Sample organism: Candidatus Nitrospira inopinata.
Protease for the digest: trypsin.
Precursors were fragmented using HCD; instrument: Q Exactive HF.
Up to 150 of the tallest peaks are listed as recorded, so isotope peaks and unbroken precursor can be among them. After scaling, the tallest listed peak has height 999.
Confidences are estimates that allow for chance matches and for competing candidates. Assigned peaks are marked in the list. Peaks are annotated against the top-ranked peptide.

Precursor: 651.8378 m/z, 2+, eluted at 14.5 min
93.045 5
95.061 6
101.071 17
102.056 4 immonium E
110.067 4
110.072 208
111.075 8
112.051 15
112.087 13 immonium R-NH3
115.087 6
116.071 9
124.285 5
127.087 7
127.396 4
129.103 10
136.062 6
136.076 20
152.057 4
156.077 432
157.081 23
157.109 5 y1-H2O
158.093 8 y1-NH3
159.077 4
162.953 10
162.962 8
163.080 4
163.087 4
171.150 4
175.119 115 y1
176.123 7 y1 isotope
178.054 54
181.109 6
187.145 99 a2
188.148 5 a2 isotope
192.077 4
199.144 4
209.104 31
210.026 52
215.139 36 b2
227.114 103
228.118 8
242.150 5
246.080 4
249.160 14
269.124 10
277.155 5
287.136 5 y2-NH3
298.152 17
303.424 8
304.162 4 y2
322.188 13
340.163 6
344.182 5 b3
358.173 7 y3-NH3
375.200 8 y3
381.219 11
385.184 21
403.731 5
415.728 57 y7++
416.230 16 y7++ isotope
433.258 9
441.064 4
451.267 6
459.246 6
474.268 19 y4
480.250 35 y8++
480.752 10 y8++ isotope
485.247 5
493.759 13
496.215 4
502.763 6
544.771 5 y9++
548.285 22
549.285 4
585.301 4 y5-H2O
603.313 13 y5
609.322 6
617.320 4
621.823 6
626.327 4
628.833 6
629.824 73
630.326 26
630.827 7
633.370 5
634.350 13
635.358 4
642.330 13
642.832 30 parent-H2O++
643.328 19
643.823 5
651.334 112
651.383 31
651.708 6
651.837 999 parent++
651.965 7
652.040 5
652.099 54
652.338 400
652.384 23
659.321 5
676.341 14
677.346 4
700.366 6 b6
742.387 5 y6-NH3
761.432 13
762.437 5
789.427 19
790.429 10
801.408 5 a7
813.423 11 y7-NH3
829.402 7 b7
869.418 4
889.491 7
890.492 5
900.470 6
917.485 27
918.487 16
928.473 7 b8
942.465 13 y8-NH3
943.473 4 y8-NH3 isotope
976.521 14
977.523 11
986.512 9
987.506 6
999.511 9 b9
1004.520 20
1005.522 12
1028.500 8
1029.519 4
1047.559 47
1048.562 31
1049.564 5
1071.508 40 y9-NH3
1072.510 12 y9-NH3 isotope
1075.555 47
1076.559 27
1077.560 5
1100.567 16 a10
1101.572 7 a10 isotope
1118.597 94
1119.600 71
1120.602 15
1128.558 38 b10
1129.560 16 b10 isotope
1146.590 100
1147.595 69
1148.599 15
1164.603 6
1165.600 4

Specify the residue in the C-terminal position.
Arginine, written R.

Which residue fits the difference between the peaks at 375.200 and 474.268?
Gap: 99.068 | Match: valine (V) | Residue mass: 99.068

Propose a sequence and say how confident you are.
TIEEAREVAER
ID confidence: almost certain

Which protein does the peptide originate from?
Ribonuclease Y (rny, A0A0S4KVB0), residues 183 to 193.

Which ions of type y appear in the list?
y1, y2, y3, y4, y5, y7, y8 and y9.